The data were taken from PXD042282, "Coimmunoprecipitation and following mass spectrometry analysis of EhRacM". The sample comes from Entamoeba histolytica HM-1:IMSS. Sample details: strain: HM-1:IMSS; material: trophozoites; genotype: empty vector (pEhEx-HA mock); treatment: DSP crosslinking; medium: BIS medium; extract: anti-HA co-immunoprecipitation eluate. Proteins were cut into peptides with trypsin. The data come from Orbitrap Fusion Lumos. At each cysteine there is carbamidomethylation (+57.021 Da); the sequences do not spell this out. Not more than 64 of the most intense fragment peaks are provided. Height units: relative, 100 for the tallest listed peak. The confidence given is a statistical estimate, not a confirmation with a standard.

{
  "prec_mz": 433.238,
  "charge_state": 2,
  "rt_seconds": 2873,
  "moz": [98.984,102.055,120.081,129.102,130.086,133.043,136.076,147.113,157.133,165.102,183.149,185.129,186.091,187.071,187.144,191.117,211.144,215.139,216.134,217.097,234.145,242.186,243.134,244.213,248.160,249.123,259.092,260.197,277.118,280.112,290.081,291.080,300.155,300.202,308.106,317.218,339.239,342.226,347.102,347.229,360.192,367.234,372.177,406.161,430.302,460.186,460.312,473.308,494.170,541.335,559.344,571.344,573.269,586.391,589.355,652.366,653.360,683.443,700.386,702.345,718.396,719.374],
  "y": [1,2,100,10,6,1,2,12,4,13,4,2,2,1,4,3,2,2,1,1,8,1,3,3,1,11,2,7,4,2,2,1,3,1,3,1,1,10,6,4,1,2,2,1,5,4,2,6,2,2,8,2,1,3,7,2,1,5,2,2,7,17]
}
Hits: {"FEELLSK": 0.99}
Calculated monoisotopic mass: 864.4593 Da
Intensity explained: 56%
Backbone bonds with an ion: 6 of 6
Residues the ladder does not order: none
Ions assigned: imm(F) at 120.08, y1 at 147.11, a2 at 249.12, y1-18 at 129.10, y2 at 234.15, y5 at 589.36, y6 at 718.40, y1-17 at 130.09, b2 at 277.12, y3 at 347.23, internal EL at 243.13, y5-18 at 571.34, imm(E) at 102.06, y4 at 460.31, internal EEL at 372.18, y6-18 at 700.39, internal EL-28 at 215.14, internal EE at 259.09, y2-18 at 216.13, b3 at 406.16
Probably mixed in: FCEGILK (2+), giving y2 at 260.20, b2 at 308.11, y4 at 430.30, b4 at 494.17, y5 at 559.34, y6 at 719.37